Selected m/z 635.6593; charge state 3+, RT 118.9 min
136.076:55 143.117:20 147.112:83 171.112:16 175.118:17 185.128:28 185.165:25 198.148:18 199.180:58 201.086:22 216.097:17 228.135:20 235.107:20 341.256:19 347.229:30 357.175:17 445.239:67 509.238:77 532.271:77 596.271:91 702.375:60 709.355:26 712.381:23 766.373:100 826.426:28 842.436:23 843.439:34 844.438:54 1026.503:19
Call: LLENELNAELGLSGASM(+15.99)K, fairly confident, 90%
Modifications: oxidation on M17; Elemental formula: C80H137N21O30S; Calculated mass: 1903.9561 Da; Bonds covered: 8 of 17; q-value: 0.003; Observed mass: 1903.956 Da; Peptide ends: one end was not made by the enzyme; Stretches of unproven order: L1-L6, A8-E9, G14-M17
Fragment assignments: int. LG-CO = 143.12, y1 = 147.11, int. LG = 171.11, a2 = 199.18, int. AE = 201.09, int. SGA = 216.10, int. LN = 228.14, int. LEN = 357.18, y5-CH4SO = 445.24, y5 = 509.24, y6-CH4SO = 532.27, y6 = 596.27, y8-CH4SO = 702.38, y7 = 709.36, b6 = 712.38, y8 = 766.37, b7 = 826.43, b9 = 1026.50

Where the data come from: The proteins had been digested by trypsin. The instrument used was Q Exactive Plus.